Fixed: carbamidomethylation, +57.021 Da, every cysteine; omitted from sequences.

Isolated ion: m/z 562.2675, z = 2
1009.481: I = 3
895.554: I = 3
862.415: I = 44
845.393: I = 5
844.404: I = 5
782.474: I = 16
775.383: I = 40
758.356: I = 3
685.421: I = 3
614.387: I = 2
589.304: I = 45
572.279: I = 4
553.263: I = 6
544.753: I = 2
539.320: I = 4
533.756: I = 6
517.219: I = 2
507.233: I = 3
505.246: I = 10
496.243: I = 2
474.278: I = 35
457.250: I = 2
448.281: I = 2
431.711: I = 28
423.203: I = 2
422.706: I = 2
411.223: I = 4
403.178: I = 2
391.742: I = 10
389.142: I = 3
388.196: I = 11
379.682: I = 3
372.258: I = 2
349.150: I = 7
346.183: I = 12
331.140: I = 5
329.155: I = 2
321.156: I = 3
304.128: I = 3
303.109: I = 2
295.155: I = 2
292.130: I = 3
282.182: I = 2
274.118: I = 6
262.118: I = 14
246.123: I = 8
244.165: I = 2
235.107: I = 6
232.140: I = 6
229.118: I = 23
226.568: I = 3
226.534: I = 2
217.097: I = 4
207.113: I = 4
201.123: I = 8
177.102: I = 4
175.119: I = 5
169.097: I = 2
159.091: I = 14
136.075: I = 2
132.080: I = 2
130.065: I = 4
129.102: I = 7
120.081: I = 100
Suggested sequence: GGFSWDKNGR [high, 99%]
Elemental formula: C49H70N16O15
Cleavages seen: 9 of 9
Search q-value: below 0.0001
Species: Fervidobacterium pennivorans
Observed mass: 1122.520 Da
Stretches of unproven order: none
Peak labels: 120.081 -> imm(F); 589.304 -> y5; 862.415 -> y7; 775.383 -> y6; 474.278 -> y4; 431.711 -> y7²⁺; 159.091 -> imm(W); 262.118 -> b3; 346.183 -> y3; 388.196 -> y6²⁺; 505.246 -> y8²⁺; 246.123 -> internal SW-CO; 349.150 -> b4; 232.140 -> y2; 235.107 -> internal FS; 533.756 -> y9²⁺; 274.118 -> internal SW; 553.263 -> precursor-H2O²⁺; 331.140 -> b4-H2O; 175.119 -> y1; 845.393 -> y7-NH3; 844.404 -> y7-H2O; 207.113 -> internal FS-CO; 572.279 -> y5-NH3; 217.097 -> internal FS-H2O; 758.356 -> y6-NH3; 321.156 -> a4; 379.682 -> y6-NH3²⁺; 389.142 -> internal SWD; 1009.481 -> y8; 292.130 -> internal GFS; 496.243 -> y8-H2O²⁺; 422.706 -> y7-H2O²⁺; 517.219 -> b5-H2O; 423.203 -> y7-NH3²⁺; 295.155 -> y5²⁺; 329.155 -> y3-NH3; 457.250 -> y4-NH3

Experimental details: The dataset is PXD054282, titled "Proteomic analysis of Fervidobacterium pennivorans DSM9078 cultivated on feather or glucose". Species sampled: Fervidobacterium pennivorans DSM 9078. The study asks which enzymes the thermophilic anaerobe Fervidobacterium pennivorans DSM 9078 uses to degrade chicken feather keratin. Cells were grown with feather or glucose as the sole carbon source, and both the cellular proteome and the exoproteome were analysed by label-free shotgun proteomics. Sample details: strain: DSM 9078; genome: CP003260. The protease used was trypsin. The mass spectrometer was Orbitrap Exploris 480.